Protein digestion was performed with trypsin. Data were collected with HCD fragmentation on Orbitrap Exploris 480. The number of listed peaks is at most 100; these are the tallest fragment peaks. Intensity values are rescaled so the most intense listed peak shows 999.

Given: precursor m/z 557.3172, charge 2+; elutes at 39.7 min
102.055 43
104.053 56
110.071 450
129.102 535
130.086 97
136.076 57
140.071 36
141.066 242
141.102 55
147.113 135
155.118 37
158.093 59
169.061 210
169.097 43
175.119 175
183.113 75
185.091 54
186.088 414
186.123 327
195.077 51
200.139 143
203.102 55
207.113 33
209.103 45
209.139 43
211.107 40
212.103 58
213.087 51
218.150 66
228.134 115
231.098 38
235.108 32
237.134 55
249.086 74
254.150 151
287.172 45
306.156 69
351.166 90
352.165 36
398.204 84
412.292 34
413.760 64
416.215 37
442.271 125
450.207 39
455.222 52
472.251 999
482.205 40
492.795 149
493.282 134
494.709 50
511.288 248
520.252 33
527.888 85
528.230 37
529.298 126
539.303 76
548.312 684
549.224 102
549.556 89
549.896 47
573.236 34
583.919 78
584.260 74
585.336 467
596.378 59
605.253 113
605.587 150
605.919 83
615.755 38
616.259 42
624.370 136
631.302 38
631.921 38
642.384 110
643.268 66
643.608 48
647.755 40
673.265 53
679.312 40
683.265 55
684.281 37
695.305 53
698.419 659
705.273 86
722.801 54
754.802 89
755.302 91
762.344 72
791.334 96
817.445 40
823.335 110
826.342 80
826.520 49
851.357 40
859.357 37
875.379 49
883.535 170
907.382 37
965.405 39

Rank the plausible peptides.
ETGKLIPAER, 99%

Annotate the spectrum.
175.12 = y1, 472.25 = y4, 585.34 = y5, 698.42 = y6, 826.52 = y7, 413.76 = y7++, 883.54 = y8, 442.27 = y8++, 492.80 = y9++, 231.10 = b2, 416.22 = b4, 529.30 = b5, 642.38 = b6, 158.09 = y1-NH3, 455.22 = y4-NH3, 213.09 = b2-H2O, 398.20 = b4-H2O, 511.29 = b5-H2O, 624.37 = b6-H2O, 102.06 = a1, 203.10 = a2, 548.31 = parent-H2O++, 141.10 = PA-CO internal, 169.10 = PA internal, 186.12 = GK internal, 287.17 = TGK internal, 412.29 = GKLI internal